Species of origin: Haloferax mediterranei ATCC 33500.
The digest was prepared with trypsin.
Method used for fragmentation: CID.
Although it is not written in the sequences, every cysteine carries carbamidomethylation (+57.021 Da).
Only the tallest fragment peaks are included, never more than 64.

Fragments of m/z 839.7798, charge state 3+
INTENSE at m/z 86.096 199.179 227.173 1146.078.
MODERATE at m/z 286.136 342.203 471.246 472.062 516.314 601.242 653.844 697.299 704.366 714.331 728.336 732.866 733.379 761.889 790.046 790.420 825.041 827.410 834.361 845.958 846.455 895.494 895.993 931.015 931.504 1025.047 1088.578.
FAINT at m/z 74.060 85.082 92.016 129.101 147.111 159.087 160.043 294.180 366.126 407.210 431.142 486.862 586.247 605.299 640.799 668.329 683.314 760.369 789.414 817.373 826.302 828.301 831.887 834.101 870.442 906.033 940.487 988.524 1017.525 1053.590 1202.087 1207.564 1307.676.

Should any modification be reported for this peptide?
Negative.

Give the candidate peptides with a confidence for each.
IIDEADAVILGTPVYHGSYSGVLK
ID confidence: high

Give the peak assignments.
y1 147.111, y1++ 74.060, y12++ 653.844, y13++ 704.366, y14++ 732.866, y15++ 789.414, y16++ 845.958, y17++ 895.494, y18++ 931.015, y19++ 988.524, y21++ 1088.578, y22++ 1146.078, b2 227.173, b3 342.203, b4 471.246, b7 728.336, b8 827.410, b9 940.487, b10 1053.590, y1-H2O 129.101, a2 199.179, parent-NH3+++ 834.101, internal DAV 286.136, internal DEAD 431.142, L/I immonium 86.096, y17++ 13C 895.993

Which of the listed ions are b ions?
b2, b3, b4, b7, b8, b9 and b10.

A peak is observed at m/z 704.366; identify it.
m/z 704.366 is assigned as y13++, that is, the last 13 residues (TPVYHGSYSGVLK), charge 2+.

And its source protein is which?
FMN reductase (ssuE1, I3R8J6), residues 66 to 89.

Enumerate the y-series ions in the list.
y1, y12, y13, y14, y15, y16, y17, y18, y19, y21 and y22.